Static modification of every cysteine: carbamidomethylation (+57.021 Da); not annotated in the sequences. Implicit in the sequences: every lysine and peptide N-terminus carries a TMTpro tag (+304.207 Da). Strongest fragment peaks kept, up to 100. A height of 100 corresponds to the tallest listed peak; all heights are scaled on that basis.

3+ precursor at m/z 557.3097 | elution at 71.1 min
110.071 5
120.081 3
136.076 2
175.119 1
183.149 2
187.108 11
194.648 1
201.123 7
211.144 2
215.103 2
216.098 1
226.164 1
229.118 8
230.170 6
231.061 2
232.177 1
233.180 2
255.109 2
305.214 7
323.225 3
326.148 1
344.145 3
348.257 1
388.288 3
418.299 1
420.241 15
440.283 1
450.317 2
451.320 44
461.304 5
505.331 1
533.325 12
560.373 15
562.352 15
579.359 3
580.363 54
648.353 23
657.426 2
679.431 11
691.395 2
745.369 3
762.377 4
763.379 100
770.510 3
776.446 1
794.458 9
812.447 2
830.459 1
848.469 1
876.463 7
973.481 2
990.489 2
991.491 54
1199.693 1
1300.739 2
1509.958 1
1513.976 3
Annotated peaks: y1 +K = 451.320, y1++ = 226.164, y2 +E = 580.363, y3 +V = 679.431, y4 +D = 794.458, b1 +D = 420.241, b2 +L = 533.325, b3 +D = 648.353, b4 +D = 763.379, b5 +L = 876.463, b6 +D = 991.491, y2-H2O = 562.352, y4-H2O = 776.446, b4-H2O = 745.369, b6-H2O = 973.481, a2 = 505.331, a5 = 848.469, internal DV-CO = 187.108, internal LD-CO = 201.123, internal DV = 215.103, internal LD = 229.118, internal DD = 231.061, internal LDD = 344.145, tag ion = 305.214
Sequence: DLDDLDVEK (prob. 0.99)
Chemical formula: C60[13C]14H122N12[15N]4O26
Theoretical neutral mass: 1668.9067 Da
Explained intensity: 82%
Residues the ladder does not order: none

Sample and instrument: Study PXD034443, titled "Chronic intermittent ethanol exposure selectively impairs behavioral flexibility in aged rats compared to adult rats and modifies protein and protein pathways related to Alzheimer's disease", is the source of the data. The sample comes from Rattus norvegicus. Sample conditions: material: hippocampus; time: young adult (8 weeks old at start); tmt mix: ethanol gavage and water gavage rats; fraction: 12. Digestion protease: trypsin. Mass spectrometer: Q Exactive HF.